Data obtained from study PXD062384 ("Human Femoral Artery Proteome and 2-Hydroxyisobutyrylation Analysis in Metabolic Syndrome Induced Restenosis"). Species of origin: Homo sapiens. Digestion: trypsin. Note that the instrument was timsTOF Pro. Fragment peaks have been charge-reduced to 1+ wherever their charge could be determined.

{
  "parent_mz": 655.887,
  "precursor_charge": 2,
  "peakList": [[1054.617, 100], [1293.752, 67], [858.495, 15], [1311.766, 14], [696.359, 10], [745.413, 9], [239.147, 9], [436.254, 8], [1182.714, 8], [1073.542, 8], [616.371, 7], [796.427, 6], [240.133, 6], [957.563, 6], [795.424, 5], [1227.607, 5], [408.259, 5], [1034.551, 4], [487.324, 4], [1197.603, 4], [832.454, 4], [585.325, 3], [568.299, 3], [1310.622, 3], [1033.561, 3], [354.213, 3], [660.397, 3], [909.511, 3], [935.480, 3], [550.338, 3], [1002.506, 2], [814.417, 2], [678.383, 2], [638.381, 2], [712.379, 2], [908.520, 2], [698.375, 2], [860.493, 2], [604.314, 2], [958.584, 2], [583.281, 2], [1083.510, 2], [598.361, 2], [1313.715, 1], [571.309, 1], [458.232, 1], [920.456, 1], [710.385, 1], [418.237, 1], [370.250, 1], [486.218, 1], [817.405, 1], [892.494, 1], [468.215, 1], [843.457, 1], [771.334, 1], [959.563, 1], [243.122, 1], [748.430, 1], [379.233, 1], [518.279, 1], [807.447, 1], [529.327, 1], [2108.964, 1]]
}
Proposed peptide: QKPVLEEQVIK
Estimated confidence: very high, 99%
Elemental formula: C59H103N15O18 | Theoretical neutral mass: 1309.7606 Da | Explained intensity: 53% | Bond coverage: 7 of 10 | Protein match: Kinectin (KTN1, Q86UP2) | Position in protein: 121-131 | Protein's organism: Homo sapiens | Order not fixed by the main ion series: Q8-K11
Explained peaks: [(487.32, "y4"), (616.37, "y5"), (745.41, "y6"), (858.50, "y7"), (957.56, "y8"), (1054.62, "y9"), (1182.71, "y10"), (354.21, "b3"), (598.36, "y5-H2O"), (239.15, "b2-H2O"), (240.13, "b2-NH3"), (436.25, "b4-NH3"), (678.38, "b6-NH3"), (935.48, "b8-NH3"), (1033.56, "b9-H2O"), (1034.55, "b9-NH3"), (486.22, "int EEQV"), (568.30, "int PVLEE"), (696.36, "int PVLEEQ")]